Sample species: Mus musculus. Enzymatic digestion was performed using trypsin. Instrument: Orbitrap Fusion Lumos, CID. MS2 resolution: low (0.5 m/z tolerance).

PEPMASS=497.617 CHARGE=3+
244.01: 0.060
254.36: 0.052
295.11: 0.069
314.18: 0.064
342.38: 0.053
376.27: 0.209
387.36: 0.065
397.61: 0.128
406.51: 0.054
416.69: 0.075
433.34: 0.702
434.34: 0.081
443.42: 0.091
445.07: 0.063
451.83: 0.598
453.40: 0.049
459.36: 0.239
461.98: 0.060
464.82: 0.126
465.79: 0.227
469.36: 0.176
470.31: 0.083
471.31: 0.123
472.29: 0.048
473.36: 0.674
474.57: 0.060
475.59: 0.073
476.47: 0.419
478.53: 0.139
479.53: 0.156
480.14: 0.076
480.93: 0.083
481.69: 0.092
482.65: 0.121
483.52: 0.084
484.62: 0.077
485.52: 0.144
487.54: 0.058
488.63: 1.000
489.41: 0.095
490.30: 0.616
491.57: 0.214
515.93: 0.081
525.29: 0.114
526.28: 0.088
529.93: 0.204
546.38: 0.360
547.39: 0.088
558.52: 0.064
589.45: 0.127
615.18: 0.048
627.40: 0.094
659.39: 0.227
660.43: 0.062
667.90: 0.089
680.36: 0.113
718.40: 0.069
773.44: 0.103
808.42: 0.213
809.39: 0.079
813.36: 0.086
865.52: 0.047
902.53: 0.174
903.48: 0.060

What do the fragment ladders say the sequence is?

The precursor at m/z 497.617, charge 3+, has a neutral mass of 1489.829 Da.

y ladder as read from the C-terminus, with water plus a proton (19.018) as the base:
y1 376.27: +357.25 = K(+229.16)
y2 490.30: +114.03 = N
y3 589.45: +99.15 = V
y4 718.40: +128.95 = E
From the last y ion to the intact peptide (MH+): 772.44 = a gap (could be K(+229.16) + W, after taking off the terminal +229.16, in either order)

Reading the b ions from the N-terminus, with a proton (1.007) as the start:
b? 546.38: +545.37 = a gap (could be C(+57.02) + R, after taking off the terminal +229.16, in either order)
b? 659.39: +113.01 = L/I
b? 773.44: +114.05 = N
b? 902.53: +129.09 = E
Difference between MH+ less water and the last b ion: 570.30 = a gap (residues unknown)

These steps get as far as <545.37>LNEVNK[TMT6plex], leaving the gaps open. L is written for L/I.

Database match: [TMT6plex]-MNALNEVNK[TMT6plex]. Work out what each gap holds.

[TMT6plex]-MNA weighs 545.283, for the gap of 545.37.
Its calculated mass is 1489.833 Da, and the precursor gives 1489.829.

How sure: almost certain, 99%
Peak annotations: 376.27: y1 +K[TMT6plex], 490.30: y2 +N, 589.45: y3 +V, 718.40: y4 +E, 416.69: y5(2+) +N, 473.36: y6(2+) +L, 546.38: b3 +[TMT6plex]-MNA, 659.39: b4 +L, 773.44: b5 +N, 387.36: b5(2+), 902.53: b6 +E, 451.83: b6(2+), 558.52: b8(2+) +VN, 547.39: b3 13C, 660.43: b4 13C, 903.48: b6 13C